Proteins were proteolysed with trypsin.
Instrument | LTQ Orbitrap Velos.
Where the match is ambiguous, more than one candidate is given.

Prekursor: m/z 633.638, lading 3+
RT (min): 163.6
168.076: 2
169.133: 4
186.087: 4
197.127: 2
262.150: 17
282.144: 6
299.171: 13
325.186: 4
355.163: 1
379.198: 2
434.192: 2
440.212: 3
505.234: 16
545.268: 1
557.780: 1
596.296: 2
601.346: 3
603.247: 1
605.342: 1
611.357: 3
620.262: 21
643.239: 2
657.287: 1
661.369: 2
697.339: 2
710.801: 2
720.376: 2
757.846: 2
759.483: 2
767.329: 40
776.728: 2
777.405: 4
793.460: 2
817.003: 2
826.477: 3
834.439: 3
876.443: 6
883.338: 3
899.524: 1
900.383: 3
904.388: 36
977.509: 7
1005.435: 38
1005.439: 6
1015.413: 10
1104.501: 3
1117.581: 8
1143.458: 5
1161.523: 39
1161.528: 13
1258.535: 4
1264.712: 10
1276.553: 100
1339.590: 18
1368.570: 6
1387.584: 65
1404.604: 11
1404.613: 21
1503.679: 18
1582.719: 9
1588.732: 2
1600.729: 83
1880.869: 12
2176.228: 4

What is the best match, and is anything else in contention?
* QGLPVQN[Deamidated]GVTHFDAGDSR, near certain, 99%

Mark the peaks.
168.076 b2-H2O, 169.133 internal-PV-CO, 186.087 b2, 197.127 internal-PV, 262.150 y2, 282.144 b3-NH3, 299.171 b3, 325.186 internal-PVQ, 379.198 b4-NH3, 440.212 internal-PVQN[Deamidated], 505.234 y5, 557.780 b11-H2O++, 605.342 b6-H2O, 620.262 y6, 767.329 y7, 904.388 y8, 977.509 b10-H2O, 1005.439 y9, 1104.501 y10, 1161.528 y11, 1258.535 y12-H2O, 1276.553 y12, 1387.584 y13-NH3, 1404.613 y13, 1503.679 y14, 1582.719 y15-H2O, 1600.729 y15

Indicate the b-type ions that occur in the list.
b2 and b3.

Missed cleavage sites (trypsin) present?
No missed cleavages.

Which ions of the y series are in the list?
y2, y5, y6, y7, y8, y9, y10, y11, y12, y13, y14 and y15.

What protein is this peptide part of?
Photosystem I reaction center subunit V, chloroplastic (LOC112292701, A0A2K1JC42), residues 91 to 108; the same sequence is also encoded elsewhere (other genes: 1).